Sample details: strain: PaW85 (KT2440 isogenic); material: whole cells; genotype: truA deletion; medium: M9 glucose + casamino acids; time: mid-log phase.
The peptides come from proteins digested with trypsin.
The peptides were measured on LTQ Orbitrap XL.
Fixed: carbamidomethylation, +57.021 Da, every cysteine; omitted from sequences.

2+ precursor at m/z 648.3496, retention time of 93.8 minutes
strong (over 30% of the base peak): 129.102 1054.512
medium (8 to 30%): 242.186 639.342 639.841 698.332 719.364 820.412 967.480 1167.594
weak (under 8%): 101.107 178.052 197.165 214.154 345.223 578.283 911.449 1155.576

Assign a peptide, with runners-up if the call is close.
KLSFTGSTEIGR
Certainty: very high

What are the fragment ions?
101.107 a1
242.186 b2
345.223 y3
639.342 precursor-H2O^2
639.841 precursor-NH3^2
719.364 y7
820.412 y8
967.480 y9
1054.512 y10
1167.594 y11

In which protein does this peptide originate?
Glutarate-semialdehyde dehydrogenase (davD, Q88RC0), residues 228 to 239.

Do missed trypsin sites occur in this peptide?
1, C-terminal to K1.